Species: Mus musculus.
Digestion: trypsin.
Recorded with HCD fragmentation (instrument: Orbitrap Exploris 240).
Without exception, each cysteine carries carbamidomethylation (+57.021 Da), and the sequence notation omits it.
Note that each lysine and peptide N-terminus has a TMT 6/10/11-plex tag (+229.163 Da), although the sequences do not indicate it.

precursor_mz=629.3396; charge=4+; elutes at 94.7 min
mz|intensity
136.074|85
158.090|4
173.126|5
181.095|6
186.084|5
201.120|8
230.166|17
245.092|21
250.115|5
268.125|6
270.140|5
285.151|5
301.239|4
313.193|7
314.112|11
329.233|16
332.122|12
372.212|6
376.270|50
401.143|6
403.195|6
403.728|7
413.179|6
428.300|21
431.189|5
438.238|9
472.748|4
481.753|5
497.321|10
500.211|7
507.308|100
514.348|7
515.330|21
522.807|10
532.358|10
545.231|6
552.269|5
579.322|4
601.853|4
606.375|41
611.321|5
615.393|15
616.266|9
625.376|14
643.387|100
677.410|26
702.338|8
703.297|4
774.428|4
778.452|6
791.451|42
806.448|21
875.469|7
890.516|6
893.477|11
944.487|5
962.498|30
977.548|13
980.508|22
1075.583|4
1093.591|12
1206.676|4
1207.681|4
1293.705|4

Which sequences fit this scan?
#1 VVSQYSSLLSPM(+15.99)SVNAVMK 0.99

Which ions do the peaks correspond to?
Imm-Y (136.074), internal-NA-CO (158.090), internal-SL-CO (173.126), internal-NA (186.084), internal-SL (201.120), intact tag (230.166), internal-PM(+15.99) (245.092), internal-VNA (285.151), a1 (301.239), internal-SPM(+15.99)-H2O (314.112), b1 (329.233), internal-SPM(+15.99) (332.122), y1 (376.270), b2 (428.300), internal-PM(+15.99)SV (431.189), b3-H2O (497.321), y2 (507.308), b3 (515.330), internal-PM(+15.99)SVN (545.231), y9-CH4SO 2+ (579.322), y3 (606.375), y9 2+ (611.321), a4 (615.393), internal-PM(+15.99)SVNA (616.266), b4-H2O (625.376), b4 (643.387), y4 (677.410), y5-NH3 (774.428), a5 (778.452), y5 (791.451), b5 (806.448), b6-H2O (875.469), y6 (890.516), b6 (893.477), b7-H2O (962.498), y7 (977.548), b7 (980.508), b8-H2O (1075.583), b8 (1093.591), b9 (1206.676), b9 13C (1207.681), b10 (1293.705)